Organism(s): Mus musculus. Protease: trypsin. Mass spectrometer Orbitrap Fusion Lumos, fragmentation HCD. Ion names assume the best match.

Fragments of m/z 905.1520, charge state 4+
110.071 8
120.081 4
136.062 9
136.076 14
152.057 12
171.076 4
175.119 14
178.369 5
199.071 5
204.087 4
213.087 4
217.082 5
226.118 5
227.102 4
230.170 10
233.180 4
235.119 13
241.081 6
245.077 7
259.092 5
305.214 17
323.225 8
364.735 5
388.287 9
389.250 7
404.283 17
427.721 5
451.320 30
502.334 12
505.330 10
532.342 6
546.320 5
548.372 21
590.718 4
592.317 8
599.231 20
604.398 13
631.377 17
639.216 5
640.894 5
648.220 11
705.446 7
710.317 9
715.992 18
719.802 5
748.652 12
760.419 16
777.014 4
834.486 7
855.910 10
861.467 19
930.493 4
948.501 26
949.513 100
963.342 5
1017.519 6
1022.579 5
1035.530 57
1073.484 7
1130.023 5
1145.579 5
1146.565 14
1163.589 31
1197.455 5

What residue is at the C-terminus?
Arginine, symbol R.

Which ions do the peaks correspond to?
175.119 → y1 +R
389.250 → y3 +TL
502.334 → y4 +L
631.377 → y5 +E
760.419 → y6 +E
861.467 → y7 +T
948.501 → y8 +S
1035.530 → y9 +S
1163.589 → y10 +Q
404.283 → b1 +[TMTpro]-V
505.330 → b2 +T
604.398 → b3 +V
705.446 → b4 +T
834.486 → b5 +E
949.513 → b6 +D
592.317 → b8^2+ +PH
930.493 → y8-18
1017.519 → y9-18
1145.579 → y10-18
1146.565 → y10-17
213.087 → internal DP
217.082 → internal ED-28
235.119 → internal PH
241.081 → internal EE-18
245.077 → internal ED
259.092 → internal EE
110.071 → immonium H
305.214 → tag ion

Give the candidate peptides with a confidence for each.
[TMTpro]-VTVTEDPHIDS[Phospho]HDNDS[Phospho]DIQSSTEELTLR (confident)

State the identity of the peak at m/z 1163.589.
m/z 1163.589 = y10; the last 10 residues (QSSTEELTLR), charge 1+.